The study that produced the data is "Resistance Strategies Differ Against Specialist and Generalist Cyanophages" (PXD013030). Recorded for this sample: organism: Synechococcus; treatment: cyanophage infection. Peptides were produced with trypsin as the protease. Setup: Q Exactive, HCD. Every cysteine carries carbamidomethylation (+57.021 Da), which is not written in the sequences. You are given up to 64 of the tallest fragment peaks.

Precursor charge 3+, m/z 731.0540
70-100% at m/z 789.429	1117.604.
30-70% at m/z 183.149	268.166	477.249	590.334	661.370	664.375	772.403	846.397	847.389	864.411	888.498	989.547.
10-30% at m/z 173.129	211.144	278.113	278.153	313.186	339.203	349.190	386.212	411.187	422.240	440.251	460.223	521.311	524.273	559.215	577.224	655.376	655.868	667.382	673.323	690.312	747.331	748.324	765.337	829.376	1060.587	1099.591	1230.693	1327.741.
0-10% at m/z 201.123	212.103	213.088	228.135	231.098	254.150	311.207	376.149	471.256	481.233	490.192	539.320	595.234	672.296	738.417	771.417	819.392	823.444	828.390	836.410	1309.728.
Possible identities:
1. ETYNSLGVPIGATVQAIQAMK 99%
Formula: C96H159N25O31S
Monoisotopic mass: 2190.1355 Da
Bonds covered: 15 of 20
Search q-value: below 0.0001
Observed mass: 2190.140 Da
Order not fixed by the main ion series: E1-T2, Y3-S5, L6-G7, M20-K21
What each peak is: {"789.429": "y(7)", "1117.604": "y(11)", "664.375": "y(13)(2+)", "183.149": "int. PI-CO", "661.370": "y(6)", "888.498": "y(8)", "989.547": "y(9)", "847.389": "b(8)-NH3", "864.411": "b(8)", "268.166": "int. PIG", "590.334": "y(5)", "846.397": "b(8)-H2O", "772.403": "y(7)-NH3", "477.249": "y(4)", "655.376": "y(13)-H2O(2+)", "349.190": "y(3)", "339.203": "int. PIGA", "211.144": "int. PI", "747.331": "b(7)-H2O", "577.224": "b(5)-H2O", "1327.741": "y(13)", "278.153": "y(2)", "765.337": "b(7)", "460.223": "y(4)-NH3", "440.251": "int. PIGAT", "278.113": "int. YN", "1099.591": "y(11)-H2O", "1060.587": "y(10)", "173.129": "int. SL-CO", "1230.693": "y(12)", "313.186": "int. QAI", "690.312": "b(6)-H2O", "201.123": "int. SL", "213.088": "b(2)-H2O", "1309.728": "y(13)-H2O", "595.234": "b(5)", "228.135": "int. VQ", "490.192": "b(4)-H2O", "539.320": "int. PIGATV", "231.098": "b(2)", "376.149": "b(3)-H2O", "836.410": "a(8)", "254.150": "int. GVP"}